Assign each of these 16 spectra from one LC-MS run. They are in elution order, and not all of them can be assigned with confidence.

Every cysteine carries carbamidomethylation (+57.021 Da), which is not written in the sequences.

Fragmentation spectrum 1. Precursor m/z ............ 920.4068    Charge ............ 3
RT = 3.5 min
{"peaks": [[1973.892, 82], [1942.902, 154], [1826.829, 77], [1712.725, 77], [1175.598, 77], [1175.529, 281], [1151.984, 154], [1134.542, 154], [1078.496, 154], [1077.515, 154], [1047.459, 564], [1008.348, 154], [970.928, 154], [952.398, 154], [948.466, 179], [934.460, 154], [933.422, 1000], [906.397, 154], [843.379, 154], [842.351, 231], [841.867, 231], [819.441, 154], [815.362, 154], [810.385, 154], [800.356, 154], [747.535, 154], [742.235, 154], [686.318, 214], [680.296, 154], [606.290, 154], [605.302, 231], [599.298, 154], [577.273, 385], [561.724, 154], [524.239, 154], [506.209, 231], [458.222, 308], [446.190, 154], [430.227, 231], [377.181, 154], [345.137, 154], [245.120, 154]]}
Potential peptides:
* SDAALFTLEEGSS(+79.97)PVQNPSTAAEDSR (0.70)
* SDAALFTLEEGS(+79.97)SPVQNPSTAAEDSR (0.15)
The doubt is over which residue is modified.
Fragment matches (top candidate): 377.181 y3, 933.422 y9, 1047.459 y10, 524.239 y10 2+, 1175.529 y11, 686.318 y13 2+, 841.867 y16 2+, 345.137 b4, 458.222 b5, 605.302 b6, 948.466 b9, 1077.515 b10, 1134.542 b11, 1712.725 b16, 245.120 y2-NH3, 430.227 a5

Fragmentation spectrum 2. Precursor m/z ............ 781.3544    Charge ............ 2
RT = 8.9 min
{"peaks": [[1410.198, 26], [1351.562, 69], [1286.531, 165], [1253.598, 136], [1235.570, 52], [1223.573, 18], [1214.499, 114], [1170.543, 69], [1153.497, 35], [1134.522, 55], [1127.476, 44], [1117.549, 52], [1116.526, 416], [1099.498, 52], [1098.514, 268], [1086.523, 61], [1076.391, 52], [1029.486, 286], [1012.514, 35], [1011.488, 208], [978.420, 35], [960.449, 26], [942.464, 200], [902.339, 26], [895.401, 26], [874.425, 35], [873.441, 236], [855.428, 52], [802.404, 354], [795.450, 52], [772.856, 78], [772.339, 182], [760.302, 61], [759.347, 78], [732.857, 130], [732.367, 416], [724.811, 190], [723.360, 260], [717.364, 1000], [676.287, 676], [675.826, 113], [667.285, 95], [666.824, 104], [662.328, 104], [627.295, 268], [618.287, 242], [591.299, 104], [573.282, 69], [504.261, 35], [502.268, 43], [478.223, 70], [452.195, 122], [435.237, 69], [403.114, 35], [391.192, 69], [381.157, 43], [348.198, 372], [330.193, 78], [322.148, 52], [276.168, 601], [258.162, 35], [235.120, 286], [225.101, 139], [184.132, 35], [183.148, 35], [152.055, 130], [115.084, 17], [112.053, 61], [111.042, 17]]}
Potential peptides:
* IPHSSS(+79.97)APNLSDTR (0.85)
* IPHSS(+79.97)SAPNLSDTR (0.10)
The doubt is over which residue is modified.
Chemical formula: C61H101N20O26P
Monoisotopic mass: 1560.6934 Da
Precursor mass error: +0.6 ppm
Cleavages seen: 10 of 13
Fragment matches (top candidate): 276.168 y2, 391.192 y3, 478.223 y4, 591.299 y5, 802.404 y7, 873.441 y8, 1127.476 y10, 1214.499 y11, 1351.562 y12, 676.287 y12 2+, 724.811 y13 2+, 348.198 b3, 435.237 b4, 760.302 b7, 1286.531 b12, 855.428 y8-H2O, 942.464 y9-H3PO4, 1029.486 y10-H3PO4, 1116.526 y11-H3PO4, 1253.598 y12-H3PO4, 627.295 y12-H3PO4 2+, 667.285 y12-H2O 2+, 675.826 y13-H3PO4 2+, 330.193 b3-H2O, 504.261 b5-H2O, 662.328 b7-H3PO4, 1153.497 b11-H2O, 183.148 a2, 732.367 precursor-H3PO4 2+, 772.339 precursor-H2O 2+, 772.856 precursor-NH3 2+, 235.120 internal PH, 322.148 internal PHS

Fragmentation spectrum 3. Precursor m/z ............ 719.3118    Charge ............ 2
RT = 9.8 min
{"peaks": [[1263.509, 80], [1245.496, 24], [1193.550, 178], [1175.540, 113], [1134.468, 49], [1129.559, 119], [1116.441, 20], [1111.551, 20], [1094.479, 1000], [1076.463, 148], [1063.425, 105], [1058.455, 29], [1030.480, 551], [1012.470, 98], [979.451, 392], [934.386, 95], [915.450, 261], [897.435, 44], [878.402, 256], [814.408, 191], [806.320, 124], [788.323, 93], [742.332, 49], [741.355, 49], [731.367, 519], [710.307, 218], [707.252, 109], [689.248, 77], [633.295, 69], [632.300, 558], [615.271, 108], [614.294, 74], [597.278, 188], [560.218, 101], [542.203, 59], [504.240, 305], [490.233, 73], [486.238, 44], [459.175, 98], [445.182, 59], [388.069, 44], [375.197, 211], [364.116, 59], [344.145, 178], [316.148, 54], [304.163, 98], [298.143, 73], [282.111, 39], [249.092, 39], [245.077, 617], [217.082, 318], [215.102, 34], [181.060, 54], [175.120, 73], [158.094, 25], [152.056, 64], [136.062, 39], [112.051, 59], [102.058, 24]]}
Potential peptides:
* DEVDTM(+15.99)VQEAER (0.99)
Chemical formula: C56H92N16O26S
Monoisotopic mass: 1436.6089 Da
Precursor mass error: +0.1 ppm
Cleavages seen: 10 of 11
Fragment matches: 175.120 y1, 304.163 y2, 375.197 y3, 504.240 y4, 632.300 y5, 731.367 y6, 878.402 y7, 979.451 y8, 490.233 y8 2+, 1094.479 y9, 1193.550 y10, 597.278 y10 2+, 245.077 b2, 344.145 b3, 459.175 b4, 560.218 b5, 707.252 b6, 806.320 b7, 934.386 b8, 1063.425 b9, 1134.468 b10, 1263.509 b11, 158.094 y1-NH3, 486.238 y4-H2O, 614.294 y5-H2O, 615.271 y5-NH3, 814.408 y7-CH4SO, 915.450 y8-CH4SO, 1030.480 y9-CH4SO, 1076.463 y9-H2O, 1175.540 y10-H2O, 542.203 b5-H2O, 689.248 b6-H2O, 788.323 b7-H2O, 1116.441 b10-H2O, 1245.496 b11-H2O, 217.082 a2, 316.148 a3, 710.307 precursor-H2O 2+, 215.102 internal VD, 249.092 internal TM(+15.99), 364.116 internal DTM(+15.99)

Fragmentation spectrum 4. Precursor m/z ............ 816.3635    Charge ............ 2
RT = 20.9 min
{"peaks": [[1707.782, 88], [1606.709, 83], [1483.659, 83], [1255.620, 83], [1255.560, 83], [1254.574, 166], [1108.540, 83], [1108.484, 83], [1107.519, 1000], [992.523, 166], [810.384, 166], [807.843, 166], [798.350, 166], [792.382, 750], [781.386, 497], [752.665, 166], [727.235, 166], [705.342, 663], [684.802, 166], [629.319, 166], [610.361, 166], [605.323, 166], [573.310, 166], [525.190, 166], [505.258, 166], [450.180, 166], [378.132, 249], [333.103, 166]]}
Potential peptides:
* DDFFDSLSSNTIDR (0.90)
Chemical formula: C69H102N18O28
Monoisotopic mass: 1630.7111 Da
Precursor mass error: +0.8 ppm
Cleavages seen: 5 of 13
Fragment matches: 705.342 y6, 792.382 y7, 1107.519 y10, 1254.574 y11, 378.132 b3, 525.190 b4, 727.235 b6, 807.843 precursor-NH3 2+

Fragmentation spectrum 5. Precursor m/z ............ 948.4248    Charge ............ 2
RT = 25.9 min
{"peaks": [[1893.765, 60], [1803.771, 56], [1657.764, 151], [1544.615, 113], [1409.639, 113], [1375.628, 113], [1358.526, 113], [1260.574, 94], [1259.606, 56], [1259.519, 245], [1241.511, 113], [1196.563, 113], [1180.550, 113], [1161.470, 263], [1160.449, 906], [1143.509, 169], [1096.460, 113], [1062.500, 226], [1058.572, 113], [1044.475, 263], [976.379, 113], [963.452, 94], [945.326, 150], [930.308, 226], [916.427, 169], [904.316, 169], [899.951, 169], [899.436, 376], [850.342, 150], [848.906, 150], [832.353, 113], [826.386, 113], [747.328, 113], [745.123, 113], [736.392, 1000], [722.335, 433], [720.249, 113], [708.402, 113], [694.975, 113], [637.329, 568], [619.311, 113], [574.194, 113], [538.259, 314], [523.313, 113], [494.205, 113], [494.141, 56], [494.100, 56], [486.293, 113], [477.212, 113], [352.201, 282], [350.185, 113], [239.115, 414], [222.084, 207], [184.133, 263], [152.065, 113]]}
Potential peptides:
* THLADVVPSSS(+79.97)PTTM(+15.99)EK (0.70)
* THLADVVPSS(+79.97)SPTTM(+15.99)EK (0.15)
* THLADVVPS(+79.97)SSPTTM(+15.99)EK (0.15)
The doubt is over which residue is modified.
Fragment matches (top candidate): 722.335 y6, 976.379 y8, 1160.449 y10, 1259.519 y11, 1657.764 y15, 239.115 b2, 352.201 b3, 538.259 b5, 637.329 b6, 736.392 b7, 1096.460 y10-CH4SO, 1241.511 y11-H2O, 1375.628 y13-H3PO4, 848.906 y16-H3PO4 2+, 619.311 b6-H2O, 826.386 b16-H3PO4 2+, 708.402 a7, 899.436 precursor-H3PO4 2+, 916.427 precursor-CH4SO 2+

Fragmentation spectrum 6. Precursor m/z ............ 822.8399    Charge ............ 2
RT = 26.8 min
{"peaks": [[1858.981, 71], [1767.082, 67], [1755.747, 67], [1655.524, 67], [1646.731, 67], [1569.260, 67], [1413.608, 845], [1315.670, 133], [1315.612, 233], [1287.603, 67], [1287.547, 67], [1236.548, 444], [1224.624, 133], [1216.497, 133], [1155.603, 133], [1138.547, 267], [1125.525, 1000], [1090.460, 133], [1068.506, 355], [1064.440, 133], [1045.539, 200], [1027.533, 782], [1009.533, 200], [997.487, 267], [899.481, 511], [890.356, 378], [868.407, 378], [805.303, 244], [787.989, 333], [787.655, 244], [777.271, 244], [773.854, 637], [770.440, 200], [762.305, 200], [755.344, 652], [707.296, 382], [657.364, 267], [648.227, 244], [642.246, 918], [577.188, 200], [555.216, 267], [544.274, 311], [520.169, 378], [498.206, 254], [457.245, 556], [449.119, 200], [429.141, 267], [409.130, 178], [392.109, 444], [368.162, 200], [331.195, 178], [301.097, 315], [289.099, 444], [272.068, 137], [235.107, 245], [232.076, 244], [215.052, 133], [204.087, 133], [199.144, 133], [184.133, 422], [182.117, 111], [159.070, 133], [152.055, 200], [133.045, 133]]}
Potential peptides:
* ACCQGAEILSGS(+79.97)PSK (0.75)
* ACCQGAEILSGSPS(+79.97)K (0.25)
The doubt is over which residue is modified.
Fragment matches (top candidate): 331.195 y3, 498.206 y4, 555.216 y5, 642.246 y6, 755.344 y7, 868.407 y8, 1068.506 y10, 1125.525 y11, 1413.608 y13, 707.296 y13 2+, 232.076 b2, 392.109 b3, 520.169 b4, 577.188 b5, 648.227 b6, 777.271 b7, 890.356 b8, 1090.460 b10, 457.245 y5-H3PO4, 544.274 y6-H3PO4, 657.364 y7-H3PO4, 770.440 y8-H3PO4, 899.481 y9-H3PO4, 1027.533 y11-H3PO4, 1155.603 y12-H3PO4, 1236.548 y12-NH3, 1315.612 y13-H3PO4, 1216.497 b12-H3PO4, 773.854 precursor-H3PO4 2+, 289.099 internal CQ, 133.045 imm(C(cam))

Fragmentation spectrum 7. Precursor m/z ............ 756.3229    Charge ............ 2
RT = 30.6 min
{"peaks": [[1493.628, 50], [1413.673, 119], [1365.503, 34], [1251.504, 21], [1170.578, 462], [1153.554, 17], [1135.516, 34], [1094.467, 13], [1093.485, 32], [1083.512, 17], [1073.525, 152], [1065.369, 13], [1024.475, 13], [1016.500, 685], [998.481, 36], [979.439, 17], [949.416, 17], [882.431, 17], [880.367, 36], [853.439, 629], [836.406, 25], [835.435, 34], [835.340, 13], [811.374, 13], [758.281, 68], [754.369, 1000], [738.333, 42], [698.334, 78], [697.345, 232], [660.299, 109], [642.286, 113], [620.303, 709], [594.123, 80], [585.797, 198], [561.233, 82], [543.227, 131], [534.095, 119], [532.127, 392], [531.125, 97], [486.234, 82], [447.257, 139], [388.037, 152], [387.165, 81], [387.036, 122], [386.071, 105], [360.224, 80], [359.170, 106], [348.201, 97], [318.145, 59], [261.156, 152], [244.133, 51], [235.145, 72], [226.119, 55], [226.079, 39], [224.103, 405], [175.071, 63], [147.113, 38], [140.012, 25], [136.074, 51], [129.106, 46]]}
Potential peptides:
* SSS(+79.97)PGYVGSYSVNK (0.99)
Chemical formula: C62H95N16O26P
Monoisotopic mass: 1510.6341 Da
Precursor mass error: -1.9 ppm
Cleavages seen: 11 of 13
Fragment matches: 147.113 y1, 261.156 y2, 360.224 y3, 447.257 y4, 697.345 y6, 754.369 y7, 853.439 y8, 1016.500 y9, 1073.525 y10, 1170.578 y11, 585.797 y11 2+, 175.071 b2, 758.281 b7, 1251.504 b12, 244.133 y2-NH3, 835.435 y8-H2O, 836.406 y8-NH3, 998.481 y9-H2O, 1153.554 y11-NH3, 620.303 y12-H3PO4 2+, 561.233 b6-H3PO4, 660.299 b7-H3PO4, 318.145 internal PGY, 136.074 imm(Y)

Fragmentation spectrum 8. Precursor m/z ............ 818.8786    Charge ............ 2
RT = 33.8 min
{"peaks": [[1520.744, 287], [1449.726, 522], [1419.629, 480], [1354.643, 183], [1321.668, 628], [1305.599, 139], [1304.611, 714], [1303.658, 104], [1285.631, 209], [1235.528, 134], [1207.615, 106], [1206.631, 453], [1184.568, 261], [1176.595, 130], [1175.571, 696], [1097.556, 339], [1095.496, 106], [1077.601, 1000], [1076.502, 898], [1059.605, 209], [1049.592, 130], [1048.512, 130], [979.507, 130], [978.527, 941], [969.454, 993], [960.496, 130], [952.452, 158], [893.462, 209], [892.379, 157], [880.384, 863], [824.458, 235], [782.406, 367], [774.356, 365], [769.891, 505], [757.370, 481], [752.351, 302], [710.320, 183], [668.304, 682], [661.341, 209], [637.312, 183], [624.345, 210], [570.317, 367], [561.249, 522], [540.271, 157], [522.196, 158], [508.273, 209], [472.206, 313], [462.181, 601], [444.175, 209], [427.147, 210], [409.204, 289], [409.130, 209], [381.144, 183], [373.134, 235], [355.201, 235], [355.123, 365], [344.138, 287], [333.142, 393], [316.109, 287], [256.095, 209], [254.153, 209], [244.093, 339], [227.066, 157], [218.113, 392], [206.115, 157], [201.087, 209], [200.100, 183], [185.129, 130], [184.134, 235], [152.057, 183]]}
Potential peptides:
* ALS(+79.97)TSKPDPVVEDQA (0.95)
Chemical formula: C66H110N17O29P
Monoisotopic mass: 1635.7393 Da
Precursor mass error: +2.0 ppm
Cleavages seen: 11 of 14
Fragment matches: 218.113 y2, 333.142 y3, 462.181 y4, 561.249 y5, 757.370 y7, 969.454 y9, 1097.556 y10, 1184.568 y11, 1285.631 y12, 185.129 b2, 668.304 b6, 880.384 b8, 1076.502 b10, 1175.571 b11, 1304.611 b12, 1419.629 b13, 710.320 b13 2+, 774.356 b14 2+, 201.087 y2-NH3, 316.109 y3-NH3, 444.175 y4-H2O, 540.271 y10-H2O 2+, 1354.643 y13-H3PO4, 254.153 b3-H3PO4, 355.201 b4-H3PO4, 522.196 b5-H2O, 570.317 b6-H3PO4, 782.406 b8-H3PO4, 978.527 b10-H3PO4, 1077.601 b11-H3PO4, 1206.631 b12-H3PO4, 1321.668 b13-H3PO4, 661.341 b13-H3PO4 2+, 1449.726 b14-H3PO4, 1048.512 a10, 769.891 precursor-H3PO4 2+, 244.093 internal DQ, 355.123 internal EDQ-H2O, 373.134 internal EDQ, 472.206 internal VEDQ, 508.273 internal PDPVV

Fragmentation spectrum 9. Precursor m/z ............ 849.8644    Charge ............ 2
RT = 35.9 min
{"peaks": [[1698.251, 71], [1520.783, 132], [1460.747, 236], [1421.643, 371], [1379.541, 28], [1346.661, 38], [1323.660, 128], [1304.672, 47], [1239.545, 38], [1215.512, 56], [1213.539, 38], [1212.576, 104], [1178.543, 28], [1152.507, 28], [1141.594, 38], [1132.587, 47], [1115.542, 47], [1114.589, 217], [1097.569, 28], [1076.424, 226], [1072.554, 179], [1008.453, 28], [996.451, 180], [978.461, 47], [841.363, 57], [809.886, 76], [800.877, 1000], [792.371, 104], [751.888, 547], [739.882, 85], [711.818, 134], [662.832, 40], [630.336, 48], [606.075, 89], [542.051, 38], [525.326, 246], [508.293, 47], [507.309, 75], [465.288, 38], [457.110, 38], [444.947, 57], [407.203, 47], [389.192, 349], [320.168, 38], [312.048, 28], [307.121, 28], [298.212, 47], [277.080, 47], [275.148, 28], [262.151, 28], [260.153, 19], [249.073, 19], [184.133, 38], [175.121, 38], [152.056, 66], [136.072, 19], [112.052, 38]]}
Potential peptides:
* RYS(+79.97)PPYYS(+79.97)PPRR (0.80)
* RYSPPYY(+79.97)S(+79.97)PPRR (0.05)
The doubt is over which residue is modified.
Fragment matches (top candidate): 175.121 y1, 525.326 y4, 1212.576 y9, 1379.541 y10, 320.168 b2, 508.293 y4-NH3, 1114.589 y9-H3PO4, 389.192 b3-H3PO4, 1076.424 b8-H3PO4, 800.877 precursor-H3PO4 2+, 841.363 precursor-NH3 2+

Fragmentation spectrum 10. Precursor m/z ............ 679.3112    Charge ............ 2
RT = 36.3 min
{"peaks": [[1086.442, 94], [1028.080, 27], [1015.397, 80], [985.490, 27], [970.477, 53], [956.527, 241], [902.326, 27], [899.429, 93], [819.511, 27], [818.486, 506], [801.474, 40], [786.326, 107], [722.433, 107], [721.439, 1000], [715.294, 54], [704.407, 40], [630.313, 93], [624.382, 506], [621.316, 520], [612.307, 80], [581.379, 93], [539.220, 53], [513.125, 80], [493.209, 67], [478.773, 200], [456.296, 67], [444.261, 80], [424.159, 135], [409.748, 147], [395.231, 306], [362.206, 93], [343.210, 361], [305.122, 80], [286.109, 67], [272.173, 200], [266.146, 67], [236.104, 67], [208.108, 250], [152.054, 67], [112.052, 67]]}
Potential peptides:
* (-17.03)-QSSSS(+79.97)PPPALAPR (0.98)
Chemical formula: C55H89N16O22P
Monoisotopic mass: 1356.6075 Da
Precursor mass error: +0.3 ppm
Cleavages seen: 7 of 12
Fragment matches: 272.173 y2, 343.210 y3, 456.296 y4, 624.382 y6, 721.439 y7, 818.486 y8, 409.748 y8 2+, 985.490 y9, 902.326 b9, 1015.397 b10, 1086.442 b11, 704.407 y7-NH3, 801.474 y8-NH3, 444.261 y9-H3PO4 2+, 539.220 b6-H3PO4, 630.313 precursor-H3PO4 2+

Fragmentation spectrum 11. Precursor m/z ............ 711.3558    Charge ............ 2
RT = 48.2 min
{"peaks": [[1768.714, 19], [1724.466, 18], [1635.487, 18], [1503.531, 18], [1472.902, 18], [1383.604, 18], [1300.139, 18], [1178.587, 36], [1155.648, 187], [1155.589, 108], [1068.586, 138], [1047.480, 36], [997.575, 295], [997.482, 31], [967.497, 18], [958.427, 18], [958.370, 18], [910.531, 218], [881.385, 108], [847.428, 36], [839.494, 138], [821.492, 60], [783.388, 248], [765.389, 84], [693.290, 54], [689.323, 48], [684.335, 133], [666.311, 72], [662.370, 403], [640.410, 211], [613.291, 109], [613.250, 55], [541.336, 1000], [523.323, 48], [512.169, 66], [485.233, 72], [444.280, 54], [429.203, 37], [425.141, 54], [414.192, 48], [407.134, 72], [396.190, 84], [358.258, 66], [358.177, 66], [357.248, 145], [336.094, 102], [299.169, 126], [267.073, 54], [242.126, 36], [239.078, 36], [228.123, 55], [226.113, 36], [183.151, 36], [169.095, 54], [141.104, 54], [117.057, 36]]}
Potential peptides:
* S(+79.97)VSASAQAVPSPIK (0.99)
Chemical formula: C58H101N16O23P
Monoisotopic mass: 1420.6963 Da
Precursor mass error: +0.5 ppm
Cleavages seen: 9 of 13
Fragment matches: 357.248 y3, 444.280 y4, 541.336 y5, 640.410 y6, 839.494 y8, 910.531 y9, 997.575 y10, 1068.586 y11, 1155.648 y12, 267.073 b2, 425.141 b4, 512.169 b5, 881.385 b9, 523.323 y5-H2O, 821.492 y8-H2O, 169.095 b2-H3PO4, 336.094 b3-H2O, 407.134 b4-H2O, 414.192 b5-H3PO4, 485.233 b6-H3PO4, 613.291 b7-H3PO4, 684.335 b8-H3PO4, 783.388 b9-H3PO4, 967.497 b11-H3PO4, 239.078 a2, 662.370 precursor-H3PO4 2+, 299.169 internal QAV

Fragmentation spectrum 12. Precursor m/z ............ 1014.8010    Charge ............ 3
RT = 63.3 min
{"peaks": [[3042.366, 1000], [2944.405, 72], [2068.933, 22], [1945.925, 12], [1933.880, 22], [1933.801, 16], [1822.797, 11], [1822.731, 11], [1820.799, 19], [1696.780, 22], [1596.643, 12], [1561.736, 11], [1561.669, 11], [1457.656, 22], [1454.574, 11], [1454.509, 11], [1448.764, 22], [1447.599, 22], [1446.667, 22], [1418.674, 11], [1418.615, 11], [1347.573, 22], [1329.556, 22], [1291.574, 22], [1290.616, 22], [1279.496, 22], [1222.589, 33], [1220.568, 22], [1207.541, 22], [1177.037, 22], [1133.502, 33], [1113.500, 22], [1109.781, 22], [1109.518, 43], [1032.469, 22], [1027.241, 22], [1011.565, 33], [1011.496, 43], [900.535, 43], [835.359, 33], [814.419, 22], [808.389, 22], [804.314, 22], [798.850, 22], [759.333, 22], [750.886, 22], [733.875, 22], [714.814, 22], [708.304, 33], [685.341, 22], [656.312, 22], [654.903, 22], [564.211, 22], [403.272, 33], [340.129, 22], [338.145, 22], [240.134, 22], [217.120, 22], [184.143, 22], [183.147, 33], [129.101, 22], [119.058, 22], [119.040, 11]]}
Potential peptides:
* KEETDSNGIGSTAGVDSGDIS(+79.97)PVDDIQKK (0.90)
Chemical formula: C121H201N34O55P
Monoisotopic mass: 3041.3714 Da
Precursor mass error: +3.2 ppm
Cleavages seen: 9 of 28
Fragment matches: 403.272 y3, 1109.518 y9, 1222.589 y10, 798.850 y14 2+, 2068.933 y20, 1177.037 y23 2+, 1220.568 y24 2+, 1457.656 y28 2+, 1446.667 b15, 1561.669 b16, 1820.799 b19, 1933.880 b20, 129.101 y1-H2O, 1011.565 y9-H3PO4, 240.134 b2-H2O, 1418.674 a15, 3042.366 precursor

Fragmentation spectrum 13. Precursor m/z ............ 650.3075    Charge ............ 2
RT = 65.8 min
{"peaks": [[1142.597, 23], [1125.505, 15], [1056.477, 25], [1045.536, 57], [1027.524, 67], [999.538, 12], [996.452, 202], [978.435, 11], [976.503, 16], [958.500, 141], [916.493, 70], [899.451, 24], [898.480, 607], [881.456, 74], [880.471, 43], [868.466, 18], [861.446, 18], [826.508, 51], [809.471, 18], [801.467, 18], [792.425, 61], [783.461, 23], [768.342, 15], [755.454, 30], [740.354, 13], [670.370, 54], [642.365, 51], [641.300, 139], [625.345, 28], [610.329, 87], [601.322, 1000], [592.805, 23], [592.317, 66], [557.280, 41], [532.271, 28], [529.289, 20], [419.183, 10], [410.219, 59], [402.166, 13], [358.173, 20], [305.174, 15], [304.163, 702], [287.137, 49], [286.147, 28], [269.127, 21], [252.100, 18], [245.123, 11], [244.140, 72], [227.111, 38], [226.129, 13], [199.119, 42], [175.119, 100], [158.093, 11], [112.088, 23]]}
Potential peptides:
* RSPS(+79.97)FILDER (0.98)
Chemical formula: C53H87N16O20P
Monoisotopic mass: 1298.6020 Da
Precursor mass error: -1.2 ppm
Cleavages seen: 6 of 9
Fragment matches: 175.119 y1, 304.163 y2, 419.183 y3, 532.271 y4, 792.425 y6, 1056.477 y8, 244.140 b2, 768.342 b6, 996.452 b8, 1125.505 b9, 158.093 y1-NH3, 286.147 y2-H2O, 287.137 y2-NH3, 402.166 y3-NH3, 861.446 y7-H3PO4, 958.500 y8-H3PO4, 1045.536 y9-H3PO4, 226.129 b2-H2O, 227.111 b2-NH3, 410.219 b4-H3PO4, 557.280 b5-H3PO4, 670.370 b6-H3PO4, 898.480 b8-H3PO4, 978.435 b8-H2O, 1027.524 b9-H3PO4, 601.322 precursor-H3PO4 2+, 641.300 precursor-H2O 2+, 112.088 imm(R-NH3)

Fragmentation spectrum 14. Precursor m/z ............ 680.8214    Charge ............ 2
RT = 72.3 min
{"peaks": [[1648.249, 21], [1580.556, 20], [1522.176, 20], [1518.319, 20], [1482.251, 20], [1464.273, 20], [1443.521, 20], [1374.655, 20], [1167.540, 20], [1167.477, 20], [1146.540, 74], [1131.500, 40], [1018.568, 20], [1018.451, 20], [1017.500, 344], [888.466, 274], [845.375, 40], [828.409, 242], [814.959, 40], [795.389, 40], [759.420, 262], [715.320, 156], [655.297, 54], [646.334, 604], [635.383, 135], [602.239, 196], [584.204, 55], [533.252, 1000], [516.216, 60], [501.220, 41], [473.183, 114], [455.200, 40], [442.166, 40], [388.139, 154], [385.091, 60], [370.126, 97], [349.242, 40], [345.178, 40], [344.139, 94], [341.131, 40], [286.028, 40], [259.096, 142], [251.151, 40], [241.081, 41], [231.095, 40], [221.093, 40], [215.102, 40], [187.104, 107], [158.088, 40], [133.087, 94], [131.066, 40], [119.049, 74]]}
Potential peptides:
* DVEEEIIPTCR (0.99)
Chemical formula: C56H93N15O22S
Monoisotopic mass: 1359.6340 Da
Precursor mass error: -4.2 ppm
Cleavages seen: 6 of 10
Fragment matches: 533.252 y4, 646.334 y5, 759.420 y6, 888.466 y7, 1017.500 y8, 1146.540 y9, 215.102 b2, 344.139 b3, 473.183 b4, 602.239 b5, 715.320 b6, 828.409 b7, 516.216 y4-NH3, 187.104 a2, 501.220 internal EEEI

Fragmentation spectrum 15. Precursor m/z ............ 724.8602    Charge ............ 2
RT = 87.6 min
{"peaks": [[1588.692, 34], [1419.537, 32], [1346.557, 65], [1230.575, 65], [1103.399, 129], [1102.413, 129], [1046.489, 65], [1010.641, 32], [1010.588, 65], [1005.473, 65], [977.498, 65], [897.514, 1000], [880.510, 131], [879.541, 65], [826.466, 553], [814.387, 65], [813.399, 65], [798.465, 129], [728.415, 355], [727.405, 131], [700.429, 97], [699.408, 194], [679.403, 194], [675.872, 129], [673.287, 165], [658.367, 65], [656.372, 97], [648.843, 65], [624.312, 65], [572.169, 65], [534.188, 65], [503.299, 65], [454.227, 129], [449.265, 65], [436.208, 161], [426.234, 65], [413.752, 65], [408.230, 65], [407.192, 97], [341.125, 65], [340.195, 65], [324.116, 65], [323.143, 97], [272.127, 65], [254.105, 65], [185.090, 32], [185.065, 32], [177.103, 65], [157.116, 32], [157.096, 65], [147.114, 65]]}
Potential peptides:
* SPSS(+79.97)LPPSLSLQR (0.40)
* S(+79.97)PSSLPPSLSLQR (0.40)
* SPS(+79.97)SLPPSLSLQR (0.10)
The doubt is over which residue is modified.
Fragment matches (top candidate): 503.299 y4, 897.514 y8, 449.265 y8 2+, 1010.588 y9, 185.090 b2, 272.127 b3, 624.312 y11-NH3 2+, 454.227 b5-H3PO4, 534.188 b5-H2O, 157.096 a2, 675.872 precursor-H3PO4 2+

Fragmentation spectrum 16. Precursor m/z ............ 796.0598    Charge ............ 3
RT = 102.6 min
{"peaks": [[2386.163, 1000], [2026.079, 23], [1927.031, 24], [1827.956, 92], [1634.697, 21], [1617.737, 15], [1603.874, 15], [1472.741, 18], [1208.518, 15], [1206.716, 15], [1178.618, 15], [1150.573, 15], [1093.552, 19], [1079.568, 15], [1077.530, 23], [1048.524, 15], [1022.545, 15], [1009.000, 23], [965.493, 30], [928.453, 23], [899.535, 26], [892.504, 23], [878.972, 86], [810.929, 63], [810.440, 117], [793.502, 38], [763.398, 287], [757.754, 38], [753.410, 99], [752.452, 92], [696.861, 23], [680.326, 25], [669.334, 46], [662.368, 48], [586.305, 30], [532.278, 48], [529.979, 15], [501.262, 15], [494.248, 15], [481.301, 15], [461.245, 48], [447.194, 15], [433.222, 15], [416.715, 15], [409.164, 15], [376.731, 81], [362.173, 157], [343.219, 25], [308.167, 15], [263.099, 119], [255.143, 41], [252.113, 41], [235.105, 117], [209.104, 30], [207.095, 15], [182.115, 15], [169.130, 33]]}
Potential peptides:
* DFVVAHNLS(+79.97)GALQSDGRPVAPR (0.98)
Chemical formula: C100H161N32O34P
Monoisotopic mass: 2385.1591 Da
Precursor mass error: -0.6 ppm
Cleavages seen: 7 of 21
Fragment matches: 752.452 y7, 376.731 y7 2+, 662.368 y13 2+, 263.099 b2, 362.173 b3, 461.245 b4, 532.278 b5, 669.334 b6, 1634.697 b15, 255.143 y2-NH3, 1178.618 y11-NH3, 696.861 y14-H3PO4 2+, 753.410 y15-H3PO4 2+, 810.440 y16-H3PO4 2+, 878.972 y17-H3PO4 2+, 1827.956 y18-H3PO4, 1927.031 y19-H3PO4, 2026.079 y20-H3PO4, 965.493 b9-H3PO4, 1093.552 b11-H3PO4, 1009.000 b20-H3PO4 2+, 235.105 a2, 763.398 precursor-H3PO4 3+, 2386.163 precursor, 209.104 internal AH

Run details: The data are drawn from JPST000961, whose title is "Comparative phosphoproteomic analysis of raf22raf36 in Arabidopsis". The sample was prepared from Arabidopsis thaliana. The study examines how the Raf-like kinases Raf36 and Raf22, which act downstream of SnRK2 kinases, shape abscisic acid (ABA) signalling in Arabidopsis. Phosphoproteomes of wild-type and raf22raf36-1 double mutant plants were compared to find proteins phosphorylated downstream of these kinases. Phosphopeptide-enriched protein digests from Arabidopsis plants analysed by LC-MS/MS on a TripleTOF 5600. Cleaved with trypsin. Spectra from TripleTOF 5600.